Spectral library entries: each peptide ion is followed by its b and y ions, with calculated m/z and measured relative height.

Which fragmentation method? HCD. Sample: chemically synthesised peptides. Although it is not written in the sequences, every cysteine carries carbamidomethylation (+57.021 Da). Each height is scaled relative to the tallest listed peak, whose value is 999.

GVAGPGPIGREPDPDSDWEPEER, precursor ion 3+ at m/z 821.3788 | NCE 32
- 157.097:489 <b2+>
- 175.119:198 <y1+>
- 228.134:199 <b3+>
- 265.632:68 <y4++>
- 285.156:166 <b4+>
- 304.162:317 <y2+>
- 382.208:17 <b5+>
- 423.193:22 <y6++>
- 433.204:30 <y3+>
- 439.230:70 <b6+>
- 496.270:6 <b11++>
- 530.257:999 <y4+>
- 536.283:8 <b7+>
- 630.262:218 <y10++>
- 649.367:25 <b8+>
- 659.299:252 <y5+>
- 706.388:14 <b9+>
- 736.302:17 <y12++>
- 809.379:9 <b17++>
- 845.379:454 <y6+>
- 862.489:15 <b10+>
- 878.874:21 <y14++>
- 902.418:14 <b18++>
- 907.385:238 <y15++>
- 960.406:109 <y7+>
- 963.927:60 <y16++>
- 991.532:35 <b11+>
- 1012.453:403 <y17++>
- 1040.964:369 <y18++>
- 1047.438:321 <y8+>
- 1089.490:365 <y19++>
- 1118.001:195 <y20++>
- 1144.509:13 <b22++>
- 1153.520:176 <y21++>
- 1162.465:76 <y9+>
- 1203.612:105 <b13+>
- 1259.517:539 <y10+>
- 1374.544:17 <y11+>
- 1415.691:7 <b15+>
- 1471.597:29 <y12+>

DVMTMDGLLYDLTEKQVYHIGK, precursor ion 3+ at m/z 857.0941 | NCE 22
- 147.113:83 <y1+>
- 215.103:459 <b2+>
- 346.143:211 <b3+>
- 447.191:269 <b4+>
- 797.417:145 <y13++>
- 853.959:141 <y14++>
- 910.501:115 <y15++>
- 939.012:290 <y16++>
- 996.525:771 <y17++>
- 1062.046:697 <y18++>
- 1112.570:999 <y19++>
- 1178.090:749 <y20++>

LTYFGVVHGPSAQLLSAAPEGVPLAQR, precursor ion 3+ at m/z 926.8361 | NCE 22
- 175.119:13 <y1+>
- 215.139:10 <b2+>
- 292.679:7 <y5++>
- 303.178:15 <y2+>
- 374.215:17 <y3+>
- 378.202:7 <b3+>
- 483.772:613 <y9++>
- 487.299:4 <y4+>
- 519.291:118 <y10++>
- 525.271:13 <b4+>
- 554.809:4 <y11++>
- 582.292:4 <b5+>
- 584.352:272 <y5+>
- 598.325:23 <y12++>
- 615.319:5 <b12++>
- 654.867:15 <y13++>
- 679.349:100 <b13++>
- 681.361:9 <b6+>
- 683.420:23 <y6+>
- 711.409:8 <y14++>
- 735.891:205 <b14++>
- 740.441:71 <y7+>
- 775.438:9 <y15++>
- 780.429:15 <b7+>
- 792.433:141 <b15++>
- 835.949:83 <b16++>
- 854.473:16 <y17++>
- 869.484:30 <y8+>
- 871.467:88 <b17++>
- 906.986:240 <b18++>
- 917.488:10 <b8+>
- 931.510:6 <y19++>
- 955.512:7 <b19++>
- 966.537:999 <y9+>
- 1020.033:5 <b20++>
- 1037.574:144 <y10+>
- 1048.544:8 <b21++>
- 1098.078:23 <b22++>
- 1108.611:51 <y11+>
- 1127.619:9 <y23++>
- 1158.594:4 <b11+>
- 1195.643:80 <y12+>
- 1229.631:11 <b12+>
- 1282.685:4 <y25++>
- 1308.727:18 <y13+>
- 1357.690:18 <b13+>
- 1470.774:13 <b14+>
- 1583.858:11 <b15+>
- 1670.890:4 <b16+>
- 1741.927:12 <b17+>
- 1812.964:47 <b18+>

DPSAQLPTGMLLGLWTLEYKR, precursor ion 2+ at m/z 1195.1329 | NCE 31
- 175.119:100 <y1+>
- 300.119:102 <b3+>
- 303.214:40 <y2+>
- 371.156:136 <b4+>
- 466.277:65 <y3+>
- 499.215:599 <b5+>
- 595.320:82 <y4+>
- 612.299:747 <b6+>
- 708.404:39 <y5+>
- 809.452:109 <y6+>
- 889.487:248 <y15++>
- 946.029:163 <y16++>
- 995.531:151 <y7+>
- 998.461:49 <b10+>
- 1010.058:40 <y17++>
- 1045.577:57 <y18++>
- 1108.615:34 <y8+>
- 1137.619:330 <y20++>
- 1165.636:310 <y9+>
- 1278.720:186 <y10+>
- 1391.805:113 <y11+>
- 1522.845:55 <y12+>
- 1579.866:86 <y13+>
- 1777.967:999 <y15+>
- 1891.051:84 <y16+>

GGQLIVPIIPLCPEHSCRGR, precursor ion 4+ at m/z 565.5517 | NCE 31
- 115.050:31 <b2+>
- 130.085:6 <y3+++>
- 175.119:10 <y1+>
- 243.109:124 <b3+>
- 356.193:84 <b4+>
- 386.685:9 <y6++>
- 386.835:5 <y9+++>
- 451.206:5 <y7++>
- 456.880:177 <y11+++>
- 469.277:69 <b5+>
- 494.575:25 <y12+++>
- 499.733:58 <y8++>
- 564.620:142 <y14+++>
- 568.345:71 <b6+>
- 579.748:92 <y9++>
- 597.643:18 <y15+++>
- 636.290:45 <y10++>
- 665.398:25 <b7+>
- 684.817:999 <y11++>
- 741.359:157 <y12++>
- 778.482:64 <b8+>
- 797.901:39 <y13++>
- 846.427:133 <y14++>
- 895.961:10 <y15++>
- 998.458:4 <y8+>

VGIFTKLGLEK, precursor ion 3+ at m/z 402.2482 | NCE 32
- 147.113:495 <y1+>
- 157.097:364 <b2+>
- 270.181:172 <b3+>
- 344.224:112 <y6++>
- 394.747:107 <y7++>
- 446.261:469 <y4+>
- 468.282:999 <y8++>
- 524.824:160 <y9++>
- 553.334:775 <y10++>
- 559.345:574 <y5+>
- 687.440:424 <y6+>
- 788.488:737 <y7+>
- 935.556:755 <y8+>